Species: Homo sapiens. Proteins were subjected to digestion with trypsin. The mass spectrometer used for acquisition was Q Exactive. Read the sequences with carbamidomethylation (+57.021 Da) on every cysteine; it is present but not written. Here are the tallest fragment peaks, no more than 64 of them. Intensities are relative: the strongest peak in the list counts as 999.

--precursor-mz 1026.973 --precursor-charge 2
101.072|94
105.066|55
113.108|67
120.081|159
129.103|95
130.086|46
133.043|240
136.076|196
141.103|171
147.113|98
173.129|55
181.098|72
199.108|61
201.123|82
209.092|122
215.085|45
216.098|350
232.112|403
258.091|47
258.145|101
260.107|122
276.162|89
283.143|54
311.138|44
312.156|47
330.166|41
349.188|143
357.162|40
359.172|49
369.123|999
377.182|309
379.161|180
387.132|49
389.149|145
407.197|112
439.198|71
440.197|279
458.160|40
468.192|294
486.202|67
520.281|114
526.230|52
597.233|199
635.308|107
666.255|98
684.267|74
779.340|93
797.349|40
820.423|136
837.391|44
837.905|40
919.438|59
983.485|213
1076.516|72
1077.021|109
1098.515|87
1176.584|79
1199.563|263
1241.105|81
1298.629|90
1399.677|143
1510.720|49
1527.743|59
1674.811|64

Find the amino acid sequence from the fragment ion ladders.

For the precursor at m/z 1026.973 in charge state 2+, the neutral mass is 2051.931 Da.

The y ions, taken from the C-terminus, build up from water plus a proton (19.018):
y1 147.113: +128.095 = K
y3 407.197: +260.084 = possibly E + M (order not shown)
y4 520.281: +113.084 = L/I
y5 635.308: +115.027 = D
y7 820.423: +185.115 = possibly G + K (order not shown)
y8 983.485: +163.062 = Y
y9 1098.515: +115.030 = D
y10 1199.563: +101.048 = T
y11 1298.629: +99.066 = V
y12 1399.677: +101.048 = T
y13 1527.743: +128.066 = Q
y14 1674.811: +147.068 = F
MH+ - last y ion: 378.13 = a stretch of undetermined residues

The b series goes from the N-terminus, and its starting value is a proton (1.007):
b2 216.098: +215.091 = possibly N + T, or Q + S (order not shown)
b3 379.161: +163.063 = Y
b4 526.230: +147.069 = F

Result: {215.091}YFQTVTDY{185.115}DL{260.084}K, incomplete where a mass is shown. L stands for leucine or isoleucine, which have the same mass.

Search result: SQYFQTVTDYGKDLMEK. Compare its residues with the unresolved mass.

SQ weighs 215.091, for the gap of 215.091.
GK weighs 185.116, for the gap of 185.115.
ME weighs 260.083, for the gap of 260.084.
Total: 2051.951 Da calculated, 2051.931 Da from the precursor.

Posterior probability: 0.90
Fragment ions:
147.113: y1
407.197: y3
520.281: y4
635.308: y5
820.423: y7
983.485: y8
1098.515: y9
1199.563: y10
1298.629: y11
1399.677: y12
1527.743: y13
1674.811: y14
837.905: y14²⁺
919.438: y15²⁺
216.098: b2
379.161: b3
526.230: b4
129.103: y1-H2O
130.086: y1-NH3
258.145: y2-H2O
1510.720: y13-NH3
349.188: internal YGK
359.172: internal FQT-H2O
377.182: internal FQT
439.198: internal QYF
101.072: immonium Q
120.081: immonium F
136.076: immonium Y